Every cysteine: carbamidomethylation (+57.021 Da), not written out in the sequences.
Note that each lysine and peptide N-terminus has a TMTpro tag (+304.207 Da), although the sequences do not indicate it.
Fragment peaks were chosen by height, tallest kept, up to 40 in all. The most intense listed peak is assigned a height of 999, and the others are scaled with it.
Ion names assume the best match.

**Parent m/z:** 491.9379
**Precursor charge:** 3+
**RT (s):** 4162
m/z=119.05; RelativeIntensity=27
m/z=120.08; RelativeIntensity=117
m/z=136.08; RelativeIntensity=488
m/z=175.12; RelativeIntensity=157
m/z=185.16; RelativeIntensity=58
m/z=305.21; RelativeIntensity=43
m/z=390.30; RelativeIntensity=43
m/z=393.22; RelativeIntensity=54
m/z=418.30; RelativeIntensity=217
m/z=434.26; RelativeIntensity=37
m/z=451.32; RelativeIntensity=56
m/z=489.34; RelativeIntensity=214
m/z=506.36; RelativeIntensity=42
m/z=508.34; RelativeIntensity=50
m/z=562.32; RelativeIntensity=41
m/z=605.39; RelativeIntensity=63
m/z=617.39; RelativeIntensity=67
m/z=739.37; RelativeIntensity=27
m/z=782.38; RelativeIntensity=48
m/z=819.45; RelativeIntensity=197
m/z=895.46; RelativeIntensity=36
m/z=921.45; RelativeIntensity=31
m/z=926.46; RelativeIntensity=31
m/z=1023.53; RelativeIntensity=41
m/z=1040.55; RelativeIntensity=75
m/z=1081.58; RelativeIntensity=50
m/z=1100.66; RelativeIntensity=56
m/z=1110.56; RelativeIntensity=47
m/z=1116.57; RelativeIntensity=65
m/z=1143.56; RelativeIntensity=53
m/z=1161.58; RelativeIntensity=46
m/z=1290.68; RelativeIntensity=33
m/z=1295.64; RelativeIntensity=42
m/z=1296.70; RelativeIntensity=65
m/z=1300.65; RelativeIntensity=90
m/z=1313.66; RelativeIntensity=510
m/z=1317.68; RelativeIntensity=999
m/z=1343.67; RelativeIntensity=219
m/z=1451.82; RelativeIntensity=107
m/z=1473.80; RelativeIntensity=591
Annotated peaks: 175.12 -> y1 +R; 393.22 -> y3 +FA; 1040.55 -> y9; 434.26 -> b1 +E; 562.32 -> b2 +Q; 1081.58 -> b7; 782.38 -> y7-NH3; 895.46 -> y8-NH3; 1023.53 -> y9-NH3; 1473.80 -> p; 120.08 -> immonium F; 305.21 -> whole tag
Sequence: EQLAIAEFAR and a sodium ion in place of a proton (+21.982 Da), position not fixed by the fragments - 0.35

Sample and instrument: Source organism: Rattus norvegicus. Conditions of this sample: material: hippocampus; time: young adult (8 weeks old at start); tmt mix: ethanol gavage and water gavage rats; fraction: 22. Cleaved with trypsin. Data were collected on Q Exactive HF.